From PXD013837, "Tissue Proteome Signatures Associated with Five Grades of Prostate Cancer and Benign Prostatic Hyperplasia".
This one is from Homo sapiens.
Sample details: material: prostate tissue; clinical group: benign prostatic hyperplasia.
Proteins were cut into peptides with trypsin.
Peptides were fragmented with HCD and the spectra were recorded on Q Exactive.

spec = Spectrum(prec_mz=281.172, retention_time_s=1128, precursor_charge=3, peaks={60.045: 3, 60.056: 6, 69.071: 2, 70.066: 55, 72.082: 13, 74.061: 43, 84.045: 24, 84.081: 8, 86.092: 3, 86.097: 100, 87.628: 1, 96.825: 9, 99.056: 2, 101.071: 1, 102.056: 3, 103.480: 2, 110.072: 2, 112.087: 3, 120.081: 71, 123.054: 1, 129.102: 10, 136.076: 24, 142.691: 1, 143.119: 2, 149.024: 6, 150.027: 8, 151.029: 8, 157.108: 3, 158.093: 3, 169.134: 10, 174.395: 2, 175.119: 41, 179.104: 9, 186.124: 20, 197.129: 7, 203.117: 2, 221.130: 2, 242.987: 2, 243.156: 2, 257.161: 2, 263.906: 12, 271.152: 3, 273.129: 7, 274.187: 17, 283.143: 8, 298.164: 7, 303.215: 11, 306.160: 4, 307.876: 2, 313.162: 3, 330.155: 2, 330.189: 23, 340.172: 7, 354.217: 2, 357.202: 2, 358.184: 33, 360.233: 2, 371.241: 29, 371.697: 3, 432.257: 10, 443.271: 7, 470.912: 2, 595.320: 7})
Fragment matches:
86.10	Imm-L/I
70.07	Imm-P
175.12	y_1
358.18	b_4
371.24	y_3
330.19	a_4
186.12	y_3^2
274.19	y_2
72.08	Imm-V
169.13	int PV-CO
197.13	int PV
340.17	b_4-H2O
112.09	Imm-R-NH3
158.09	y_1-NH3
157.11	y_1-H2O
271.15	b_3
60.05	Imm-S
257.16	y_2-NH3
354.22	y_3-NH3
243.16	a_3
99.06	b_2-NH3^2
Best candidate: RGGSLPVR [95%]
Modified residues: none
Molecular formula: C35H64N14O10
Bonds covered: 5 of 7
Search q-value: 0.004
Protein: Basement membrane-specific heparan sulfate proteoglycan core protein (HSPG2, P98160)
Species: Homo sapiens
Order not shown by the fragments: R1-G3